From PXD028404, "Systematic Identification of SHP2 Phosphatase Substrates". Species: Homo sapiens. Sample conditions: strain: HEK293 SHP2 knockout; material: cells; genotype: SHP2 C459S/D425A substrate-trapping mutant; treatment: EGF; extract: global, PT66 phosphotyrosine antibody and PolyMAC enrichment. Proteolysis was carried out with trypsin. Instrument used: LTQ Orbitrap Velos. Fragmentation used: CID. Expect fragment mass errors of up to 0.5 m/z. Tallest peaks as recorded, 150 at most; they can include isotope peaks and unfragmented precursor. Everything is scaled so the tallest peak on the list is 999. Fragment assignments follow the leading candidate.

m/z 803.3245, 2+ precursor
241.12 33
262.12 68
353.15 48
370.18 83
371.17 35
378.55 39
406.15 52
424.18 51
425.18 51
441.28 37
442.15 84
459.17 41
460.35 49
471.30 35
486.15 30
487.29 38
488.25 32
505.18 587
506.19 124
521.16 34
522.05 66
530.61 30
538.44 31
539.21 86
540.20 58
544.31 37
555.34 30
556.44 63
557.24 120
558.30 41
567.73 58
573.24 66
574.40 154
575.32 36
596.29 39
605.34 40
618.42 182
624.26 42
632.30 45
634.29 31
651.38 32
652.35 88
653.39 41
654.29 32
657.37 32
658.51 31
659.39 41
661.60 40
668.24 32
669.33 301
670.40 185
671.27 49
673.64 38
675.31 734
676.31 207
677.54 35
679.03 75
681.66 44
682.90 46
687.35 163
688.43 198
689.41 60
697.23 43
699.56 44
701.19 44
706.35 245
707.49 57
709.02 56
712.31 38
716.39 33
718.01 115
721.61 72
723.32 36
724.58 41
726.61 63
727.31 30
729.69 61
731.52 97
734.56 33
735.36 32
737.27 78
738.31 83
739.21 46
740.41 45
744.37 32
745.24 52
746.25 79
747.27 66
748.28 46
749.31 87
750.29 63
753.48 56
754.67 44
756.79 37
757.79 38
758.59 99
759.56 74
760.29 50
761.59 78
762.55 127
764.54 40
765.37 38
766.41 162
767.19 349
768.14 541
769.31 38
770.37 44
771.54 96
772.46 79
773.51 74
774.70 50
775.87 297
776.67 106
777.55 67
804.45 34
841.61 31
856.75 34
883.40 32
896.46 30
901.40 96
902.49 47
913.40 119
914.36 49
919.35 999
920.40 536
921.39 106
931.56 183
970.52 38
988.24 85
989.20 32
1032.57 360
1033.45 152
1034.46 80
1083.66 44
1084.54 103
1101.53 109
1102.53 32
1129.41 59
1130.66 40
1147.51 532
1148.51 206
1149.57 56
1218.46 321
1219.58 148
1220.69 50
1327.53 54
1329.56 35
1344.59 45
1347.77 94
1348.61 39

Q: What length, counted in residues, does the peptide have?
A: The peptide is 14 residues long.

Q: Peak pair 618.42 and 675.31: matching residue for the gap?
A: The spacing of 56.89 matches glycine (G), whose residue mass is 57.02.

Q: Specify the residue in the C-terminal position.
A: R = arginine.

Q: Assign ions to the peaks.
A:
  241.12 b3-H2O
  262.12 y2
  370.18 b4-H2O
  441.28 b5-H2O
  442.15 b5-NH3
  459.17 b5
  505.18 y3
  506.19 y3 isotope
  557.24 b6-NH3
  558.30 b6-NH3 isotope
  574.40 b6 or y9²⁺
  618.42 y4
  657.37 y5-H2O
  669.33 b7-H2O
  675.31 y5
  676.31 y5 isotope
  687.35 b7
  718.01 y12²⁺
  901.40 y7-H2O
  902.49 y7-H2O isotope
  913.40 b9-H2O
  919.35 y7
  920.40 y7 isotope
  931.56 b9
  970.52 b10-H2O
  988.24 b10
  989.20 b10 isotope
  1032.57 y8
  1033.45 y8 isotope
  1084.54 b11-NH3
  1101.53 b11
  1102.53 b11 isotope
  1147.51 y9
  1148.51 y9 isotope
  1218.46 y10
  1219.58 y10 isotope
  1327.53 b12-NH3
  1329.56 y11-H2O
  1344.59 b12
  1347.77 y11
  1348.61 y11 isotope

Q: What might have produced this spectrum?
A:
- NGSEADIDEGLY[Phospho]SR (98%)

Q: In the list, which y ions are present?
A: y2, y3, y4, y5, y7, y8, y9, y10, y11 and y12.

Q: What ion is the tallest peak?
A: The identity of the m/z 919.35 peak is y7: the last 7 residues (DEGLYSR), charge 1+.

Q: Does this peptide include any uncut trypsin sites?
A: No missed sites.

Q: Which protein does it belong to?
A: Ubiquitin-like modifier-activating enzyme 1 (UBA1, P22314), residues 44 to 57.